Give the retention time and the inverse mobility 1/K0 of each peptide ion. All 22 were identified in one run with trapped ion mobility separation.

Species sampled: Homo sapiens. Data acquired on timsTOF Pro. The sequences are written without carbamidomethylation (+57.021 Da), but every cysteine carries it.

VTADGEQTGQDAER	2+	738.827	18.7	0.968
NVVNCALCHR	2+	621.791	27.3	0.907
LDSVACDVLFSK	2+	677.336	64.3	0.937
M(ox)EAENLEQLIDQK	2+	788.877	61.3	0.992
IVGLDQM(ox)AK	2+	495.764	32.0	0.835
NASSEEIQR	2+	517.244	13.0	0.829
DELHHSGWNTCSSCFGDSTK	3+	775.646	37.6	0.902
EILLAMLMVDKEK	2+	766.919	81.0	1.099
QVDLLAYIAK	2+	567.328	77.3	0.900
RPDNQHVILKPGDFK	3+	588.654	31.6	0.882
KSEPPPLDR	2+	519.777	17.4	0.848
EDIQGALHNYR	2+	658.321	37.3	0.953
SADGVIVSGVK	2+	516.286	35.7	0.855
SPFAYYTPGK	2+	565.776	45.7	0.885
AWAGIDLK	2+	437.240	53.1	0.795
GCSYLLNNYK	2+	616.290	42.4	0.914
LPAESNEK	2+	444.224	9.3	0.783
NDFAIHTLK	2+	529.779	36.5	0.882
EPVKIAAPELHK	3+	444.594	38.7	0.780
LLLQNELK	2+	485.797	48.6	0.856
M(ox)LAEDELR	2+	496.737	31.6	0.847
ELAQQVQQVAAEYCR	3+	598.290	61.3	0.889